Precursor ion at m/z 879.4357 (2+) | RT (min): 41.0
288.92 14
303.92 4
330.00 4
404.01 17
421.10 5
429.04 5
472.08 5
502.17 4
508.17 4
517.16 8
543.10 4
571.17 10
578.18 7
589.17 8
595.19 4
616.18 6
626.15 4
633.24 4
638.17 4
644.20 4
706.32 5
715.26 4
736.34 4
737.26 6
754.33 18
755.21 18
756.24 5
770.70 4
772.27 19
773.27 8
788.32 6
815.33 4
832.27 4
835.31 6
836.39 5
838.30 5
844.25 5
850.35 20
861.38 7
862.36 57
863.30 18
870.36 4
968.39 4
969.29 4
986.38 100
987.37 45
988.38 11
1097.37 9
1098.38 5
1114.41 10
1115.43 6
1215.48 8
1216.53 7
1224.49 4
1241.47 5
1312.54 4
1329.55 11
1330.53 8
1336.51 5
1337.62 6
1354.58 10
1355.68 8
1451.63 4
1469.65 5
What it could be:
* VTEVNTQPTGDVLN(+0.98)NR (confidence 95%)
Molecular formula: C72H120N22O29 | Calculated monoisotopic mass: 1756.8592 Da | Share of listed intensity explained: 63% | Backbone bonds with an ion: 9 of 15 | Precursor neutral mass: 1756.857 Da | Order taken from the database: V1-E3, P8-T9, G10-V12, N15-R16
Assignments:
288.92: y2
330.00: b3
404.01: y3
429.04: b4
517.16: y4
543.10: b5
626.15: b6-H2O
644.20: b6
754.33: b7-H2O
755.21: b7-NH3
756.24: b7-NH3 isotope
772.27: b7
773.27: b7 isotope
788.32: y7
870.36: precursor-H2O^2+
968.39: y9-H2O
986.38: y9
987.37: y9 isotope
1097.37: y10-NH3
1098.38: y10-NH3 isotope
1114.41: y10
1115.43: y10 isotope
1215.48: y11
1216.53: y11 isotope
1224.49: b12-NH3
1241.47: b12
1312.54: y12-NH3
1329.55: y12
1330.53: y12 isotope
1336.51: b13-H2O
1337.62: b13-NH3
1354.58: b13
1355.68: b13 isotope
1451.63: b14-H2O
1469.65: b14

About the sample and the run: Derived from Rhizobium cf. leguminosarum. Sample conditions: material: whole cell lysate; treatment: sulfoquinovose. Protease used: trypsin. Acquired on LTQ Orbitrap Elite with CID. Fragment tolerance: 0.5 m/z.